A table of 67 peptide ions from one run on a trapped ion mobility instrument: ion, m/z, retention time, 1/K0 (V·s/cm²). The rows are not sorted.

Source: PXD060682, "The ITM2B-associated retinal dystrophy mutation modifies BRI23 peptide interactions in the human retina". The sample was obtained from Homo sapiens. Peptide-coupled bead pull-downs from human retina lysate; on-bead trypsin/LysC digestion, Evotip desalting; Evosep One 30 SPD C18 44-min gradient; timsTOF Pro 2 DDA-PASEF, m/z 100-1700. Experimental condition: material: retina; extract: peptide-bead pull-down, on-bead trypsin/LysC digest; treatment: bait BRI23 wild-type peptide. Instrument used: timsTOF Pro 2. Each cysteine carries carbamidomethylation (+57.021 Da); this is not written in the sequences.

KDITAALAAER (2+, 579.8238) RT 16.7 min; 1/K0 = 0.907
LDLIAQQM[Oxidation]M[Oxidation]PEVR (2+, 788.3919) RT 35.7 min; 1/K0 = 1.039
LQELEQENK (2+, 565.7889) RT 10.1 min; 1/K0 = 0.874
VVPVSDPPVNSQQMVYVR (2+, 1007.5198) RT 28.4 min; 1/K0 = 1.195
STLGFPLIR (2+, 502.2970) RT 35.5 min; 1/K0 = 0.843
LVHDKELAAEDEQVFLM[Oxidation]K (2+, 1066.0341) RT 28.2 min; 1/K0 = 1.235
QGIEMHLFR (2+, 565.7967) RT 27.3 min; 1/K0 = 0.904
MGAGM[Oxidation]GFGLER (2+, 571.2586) RT 26.5 min; 1/K0 = 0.900
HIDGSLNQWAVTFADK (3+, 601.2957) RT 34.2 min; 1/K0 = 0.903
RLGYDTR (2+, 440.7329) RT 7.4 min; 1/K0 = 0.783
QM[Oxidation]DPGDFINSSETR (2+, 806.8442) RT 20.0 min; 1/K0 = 1.031
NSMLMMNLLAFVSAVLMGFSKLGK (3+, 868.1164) RT 42.8 min; 1/K0 = 1.156
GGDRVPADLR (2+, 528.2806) RT 10.6 min; 1/K0 = 0.877
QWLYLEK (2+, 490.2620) RT 29.2 min; 1/K0 = 0.854
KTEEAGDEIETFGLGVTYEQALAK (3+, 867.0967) RT 36.5 min; 1/K0 = 1.128
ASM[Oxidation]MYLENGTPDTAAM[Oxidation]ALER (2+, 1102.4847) RT 34.1 min; 1/K0 = 1.236
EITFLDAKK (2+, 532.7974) RT 20.8 min; 1/K0 = 0.877
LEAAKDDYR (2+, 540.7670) RT 7.0 min; 1/K0 = 0.883
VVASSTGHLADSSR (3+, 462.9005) RT 7.7 min; 1/K0 = 0.756
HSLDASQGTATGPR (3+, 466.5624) RT 7.1 min; 1/K0 = 0.793
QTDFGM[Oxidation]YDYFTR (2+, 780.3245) RT 35.2 min; 1/K0 = 1.041
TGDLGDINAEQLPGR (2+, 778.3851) RT 24.7 min; 1/K0 = 1.015
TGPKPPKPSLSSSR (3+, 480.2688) RT 8.8 min; 1/K0 = 0.829
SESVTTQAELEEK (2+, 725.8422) RT 13.2 min; 1/K0 = 0.994
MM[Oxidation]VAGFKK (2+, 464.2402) RT 11.4 min; 1/K0 = 0.800
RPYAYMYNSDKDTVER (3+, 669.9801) RT 14.1 min; 1/K0 = 0.947
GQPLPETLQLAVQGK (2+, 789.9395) RT 34.2 min; 1/K0 = 1.057
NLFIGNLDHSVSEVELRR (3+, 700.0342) RT 33.0 min; 1/K0 = 0.967
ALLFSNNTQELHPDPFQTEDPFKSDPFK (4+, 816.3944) RT 38.3 min; 1/K0 = 1.045
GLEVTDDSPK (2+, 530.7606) RT 11.9 min; 1/K0 = 0.883
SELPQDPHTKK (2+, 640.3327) RT 6.3 min; 1/K0 = 0.933
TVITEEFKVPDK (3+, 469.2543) RT 24.9 min; 1/K0 = 0.800
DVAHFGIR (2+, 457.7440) RT 17.4 min; 1/K0 = 0.823
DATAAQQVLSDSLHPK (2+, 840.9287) RT 28.1 min; 1/K0 = 1.171
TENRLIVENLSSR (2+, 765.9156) RT 26.5 min; 1/K0 = 1.036
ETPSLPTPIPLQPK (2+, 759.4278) RT 33.4 min; 1/K0 = 1.035
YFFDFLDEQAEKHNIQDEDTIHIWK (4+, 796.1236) RT 39.3 min; 1/K0 = 1.003
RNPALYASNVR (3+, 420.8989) RT 11.9 min; 1/K0 = 0.762
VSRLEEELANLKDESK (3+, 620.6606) RT 28.8 min; 1/K0 = 0.894
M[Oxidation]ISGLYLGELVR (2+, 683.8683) RT 37.7 min; 1/K0 = 0.999
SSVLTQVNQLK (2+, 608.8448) RT 23.3 min; 1/K0 = 0.921
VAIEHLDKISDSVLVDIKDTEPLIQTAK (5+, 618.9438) RT 39.5 min; 1/K0 = 0.895
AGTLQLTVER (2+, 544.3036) RT 20.8 min; 1/K0 = 0.868
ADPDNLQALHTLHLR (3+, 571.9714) RT 28.0 min; 1/K0 = 0.897
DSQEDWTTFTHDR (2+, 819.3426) RT 24.2 min; 1/K0 = 1.061
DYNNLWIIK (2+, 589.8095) RT 36.5 min; 1/K0 = 0.915
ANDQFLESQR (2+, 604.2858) RT 14.8 min; 1/K0 = 0.914
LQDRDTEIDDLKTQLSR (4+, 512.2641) RT 25.0 min; 1/K0 = 0.817
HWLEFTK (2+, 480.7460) RT 23.1 min; 1/K0 = 0.858
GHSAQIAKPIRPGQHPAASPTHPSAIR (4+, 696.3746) RT 9.1 min; 1/K0 = 0.965
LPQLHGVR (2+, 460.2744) RT 14.2 min; 1/K0 = 0.819
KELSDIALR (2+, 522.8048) RT 16.7 min; 1/K0 = 0.882
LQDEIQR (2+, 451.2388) RT 9.2 min; 1/K0 = 0.796
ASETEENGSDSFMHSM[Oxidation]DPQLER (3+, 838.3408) RT 26.8 min; 1/K0 = 0.942
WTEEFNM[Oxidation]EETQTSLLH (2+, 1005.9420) RT 34.8 min; 1/K0 = 1.174
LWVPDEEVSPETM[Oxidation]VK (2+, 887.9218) RT 34.1 min; 1/K0 = 1.106
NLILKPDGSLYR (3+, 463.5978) RT 25.2 min; 1/K0 = 0.775
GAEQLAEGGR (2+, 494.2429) RT 8.9 min; 1/K0 = 0.819
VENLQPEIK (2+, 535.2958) RT 15.6 min; 1/K0 = 0.844
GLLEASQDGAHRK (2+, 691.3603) RT 9.0 min; 1/K0 = 1.000
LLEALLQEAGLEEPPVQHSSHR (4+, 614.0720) RT 37.6 min; 1/K0 = 0.867
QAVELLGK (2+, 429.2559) RT 18.1 min; 1/K0 = 0.781
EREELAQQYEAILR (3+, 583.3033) RT 30.1 min; 1/K0 = 0.851
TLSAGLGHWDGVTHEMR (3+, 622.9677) RT 25.2 min; 1/K0 = 0.910
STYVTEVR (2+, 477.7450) RT 11.7 min; 1/K0 = 0.829
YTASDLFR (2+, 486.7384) RT 25.3 min; 1/K0 = 0.818
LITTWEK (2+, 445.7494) RT 19.2 min; 1/K0 = 0.782